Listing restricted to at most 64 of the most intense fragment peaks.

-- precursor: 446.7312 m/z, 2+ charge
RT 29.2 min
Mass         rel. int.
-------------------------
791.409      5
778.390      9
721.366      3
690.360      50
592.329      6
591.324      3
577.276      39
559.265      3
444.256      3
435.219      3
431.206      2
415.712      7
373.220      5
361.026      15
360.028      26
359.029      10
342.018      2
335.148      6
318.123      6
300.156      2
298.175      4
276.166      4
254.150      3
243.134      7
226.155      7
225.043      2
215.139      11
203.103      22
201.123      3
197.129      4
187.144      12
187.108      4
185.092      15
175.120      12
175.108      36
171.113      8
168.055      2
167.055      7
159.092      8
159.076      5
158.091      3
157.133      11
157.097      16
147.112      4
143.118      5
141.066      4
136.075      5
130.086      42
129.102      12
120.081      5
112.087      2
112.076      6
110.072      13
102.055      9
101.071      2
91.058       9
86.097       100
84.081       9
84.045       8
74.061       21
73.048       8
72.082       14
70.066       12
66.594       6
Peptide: TTLELC(+57.02)R
ID confidence: 0.99
Chemical formula: C36H65N11O13S | Bonds covered: 5 of 6 | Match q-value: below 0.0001 | From protein: Succinyl-diaminopimelate desuccinylase (MXAN_6777, Q1CXH9) | Organism: Myxococcus xanthus | Measured neutral mass: 891.448 Da
Marked peaks: a1 = 74.061; E-H2O immonium = 84.045; L/I immonium = 86.097; E immonium = 102.055; R-NH3 immonium = 112.087; y1-NH3 = 158.091; a2 = 175.108; y1 = 175.120; b2-H2O = 185.092; int(TL-CO) = 187.144; int(TL-H2O) = 197.129; b2 = 203.103; int(TL) = 215.139; int(LE) = 243.134; b3-H2O = 298.175; y2-NH3 = 318.123; y2 = 335.148; y3-NH3 = 431.206; y4-H2O = 559.265; y4 = 577.276; y5 = 690.360; y6 = 791.409

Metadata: Organism(s): Myxococcus xanthus DK 1622. The peptides result from digestion with trypsin. Instrument for these spectra: Q Exactive.